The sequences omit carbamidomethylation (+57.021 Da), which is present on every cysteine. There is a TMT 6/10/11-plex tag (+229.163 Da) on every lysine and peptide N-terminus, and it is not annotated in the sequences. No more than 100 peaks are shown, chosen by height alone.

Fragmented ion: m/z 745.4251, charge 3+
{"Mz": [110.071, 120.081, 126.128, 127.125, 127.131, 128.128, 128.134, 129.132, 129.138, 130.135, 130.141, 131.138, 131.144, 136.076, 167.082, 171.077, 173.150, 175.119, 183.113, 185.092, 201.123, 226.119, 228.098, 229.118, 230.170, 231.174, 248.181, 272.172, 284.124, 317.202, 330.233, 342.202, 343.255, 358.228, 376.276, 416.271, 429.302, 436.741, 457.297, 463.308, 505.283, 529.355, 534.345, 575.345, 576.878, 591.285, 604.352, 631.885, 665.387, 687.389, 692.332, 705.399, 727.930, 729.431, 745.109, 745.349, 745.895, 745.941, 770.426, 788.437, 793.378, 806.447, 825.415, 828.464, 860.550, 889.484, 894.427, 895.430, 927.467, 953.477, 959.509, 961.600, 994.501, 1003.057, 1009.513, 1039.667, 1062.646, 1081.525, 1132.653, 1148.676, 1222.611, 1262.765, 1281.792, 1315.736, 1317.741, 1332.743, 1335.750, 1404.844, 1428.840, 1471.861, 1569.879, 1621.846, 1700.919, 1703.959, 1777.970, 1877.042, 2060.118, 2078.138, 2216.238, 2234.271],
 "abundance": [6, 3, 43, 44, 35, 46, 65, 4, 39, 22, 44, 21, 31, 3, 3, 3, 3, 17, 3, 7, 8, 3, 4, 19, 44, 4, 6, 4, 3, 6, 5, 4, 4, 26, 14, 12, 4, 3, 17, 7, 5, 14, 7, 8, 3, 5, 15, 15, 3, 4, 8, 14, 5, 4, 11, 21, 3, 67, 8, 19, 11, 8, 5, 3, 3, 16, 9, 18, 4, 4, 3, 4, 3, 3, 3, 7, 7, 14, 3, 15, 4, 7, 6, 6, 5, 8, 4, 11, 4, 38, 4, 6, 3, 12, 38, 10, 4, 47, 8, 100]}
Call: QVPQKLEQCMASK
Confidence: confident, 99%
Mass error: +0.2 ppm
Intensity explained: 54%
Bonds covered: 10 of 12
From protein: Exocyst complex component 4 (EXOC4, Q96A65)
Residues: 136-148
Order not shown by the fragments: P3-K5
Ions assigned:
376.276,y1
463.308,y2
534.345,y3
665.387,y4
825.415,y5
953.477,y6
1777.970,y11
889.484,y11++
1877.042,y12
358.228,b1
457.297,b2
1039.667,b5
576.878,b6++
1281.792,b7
1569.879,b9
1700.919,b10
330.233,a1
429.302,a2
2234.271,precursor
230.170,intact tag
126.128,reporter
127.125,reporter
127.131,reporter
128.128,reporter
128.134,reporter
129.132,reporter
129.138,reporter
130.135,reporter
130.141,reporter
131.138,reporter
131.144,reporter
231.174,intact tag 13C

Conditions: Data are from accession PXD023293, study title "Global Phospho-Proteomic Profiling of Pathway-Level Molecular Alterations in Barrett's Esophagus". Sampled organism(s): Homo sapiens. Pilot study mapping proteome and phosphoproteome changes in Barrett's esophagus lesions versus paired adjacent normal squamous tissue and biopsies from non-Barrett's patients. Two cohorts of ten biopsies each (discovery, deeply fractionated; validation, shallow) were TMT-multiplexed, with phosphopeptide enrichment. Conditions of this sample: material: esophageal biopsy; multiplexed: Barrett's esophagus, paired adjacent normal and non-Barrett's control biopsies. Proteolysis: trypsin. Instrument of acquisition: Q Exactive HF-X. Multiply charged fragments may be listed at their singly charged m/z, since the data were charge-deconvoluted.